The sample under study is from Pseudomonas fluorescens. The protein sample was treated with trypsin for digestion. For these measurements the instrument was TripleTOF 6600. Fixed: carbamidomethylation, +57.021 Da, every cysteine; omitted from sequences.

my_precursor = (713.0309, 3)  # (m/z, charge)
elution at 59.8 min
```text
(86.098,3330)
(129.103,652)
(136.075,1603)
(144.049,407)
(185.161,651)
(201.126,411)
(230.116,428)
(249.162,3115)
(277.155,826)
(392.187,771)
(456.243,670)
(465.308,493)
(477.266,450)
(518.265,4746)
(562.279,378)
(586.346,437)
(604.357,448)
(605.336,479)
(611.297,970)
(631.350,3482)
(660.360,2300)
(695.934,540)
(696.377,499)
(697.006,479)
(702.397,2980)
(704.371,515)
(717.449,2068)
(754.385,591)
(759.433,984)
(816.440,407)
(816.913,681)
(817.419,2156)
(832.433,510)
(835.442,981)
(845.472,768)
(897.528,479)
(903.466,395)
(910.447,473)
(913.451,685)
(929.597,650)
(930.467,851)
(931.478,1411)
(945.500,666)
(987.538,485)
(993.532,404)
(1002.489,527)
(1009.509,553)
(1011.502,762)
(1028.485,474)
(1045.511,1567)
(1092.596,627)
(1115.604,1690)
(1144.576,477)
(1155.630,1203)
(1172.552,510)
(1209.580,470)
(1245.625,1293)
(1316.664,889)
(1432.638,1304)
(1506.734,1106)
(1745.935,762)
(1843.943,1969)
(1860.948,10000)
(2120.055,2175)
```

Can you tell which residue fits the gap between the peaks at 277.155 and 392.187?
Observed 115.032, residue mass 115.027, matched to aspartate (D).

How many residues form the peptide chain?
Peptide length = 20 residues.

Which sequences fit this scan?
YIDISTKATVDNNALGQGTR
Conf.: confident

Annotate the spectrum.
Imm-L/I 86.098, Imm-Y 136.075, int(IS) 201.126, a2 249.162, b2 277.155, b3 392.187, y5 518.265, y6 631.350, y7 702.397, y8 816.440, y16++ 816.913, y9-NH3 913.451, y9 930.467, b18++ 931.478, y19++ 987.538, b9 993.532, y10-NH3 1028.485, y10 1045.511, b10 1092.596, y11 1144.576, y12 1245.625, y13 1316.664, b14 1506.734, y17 1745.935, b18-H2O 1843.943, y18 1860.948

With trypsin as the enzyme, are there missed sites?
1 left uncut: after K7.